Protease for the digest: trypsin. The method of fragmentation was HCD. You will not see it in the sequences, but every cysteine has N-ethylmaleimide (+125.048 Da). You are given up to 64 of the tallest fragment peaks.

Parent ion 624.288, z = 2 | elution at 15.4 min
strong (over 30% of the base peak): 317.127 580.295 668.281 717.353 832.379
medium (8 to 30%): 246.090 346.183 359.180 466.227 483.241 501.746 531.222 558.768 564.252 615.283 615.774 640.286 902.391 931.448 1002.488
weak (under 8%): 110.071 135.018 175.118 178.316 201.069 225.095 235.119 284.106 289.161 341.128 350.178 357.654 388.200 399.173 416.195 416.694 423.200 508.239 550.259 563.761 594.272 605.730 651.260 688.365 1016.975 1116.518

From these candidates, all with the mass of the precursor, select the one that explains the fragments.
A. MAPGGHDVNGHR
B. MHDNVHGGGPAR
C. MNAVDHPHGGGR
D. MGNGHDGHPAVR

Final answer: C, MNAVDHPHGGGR.

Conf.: secure
Peak identities: H immonium (110.071), y1 (175.118), int. HP (235.119), b2 (246.090), y3 (289.161), b3 (317.127), y4 (346.183), y7^2 (359.180), a4 (388.200), b4-NH3 (399.173), b4 (416.195), y8^2 (416.694), int. AVDH (423.200), y9^2 (466.227), y5 (483.241), y10^2 (501.746), b5 (531.222), y11-NH3^2 (550.259), y11^2 (558.768), y6 (580.295), precursor-H2O^2 (615.283), precursor-NH3^2 (615.774), a6 (640.286), b6-NH3 (651.260), b6 (668.281), y7 (717.353), y8 (832.379), b8 (902.391), y9 (931.448), y10 (1002.488), y11 (1116.518)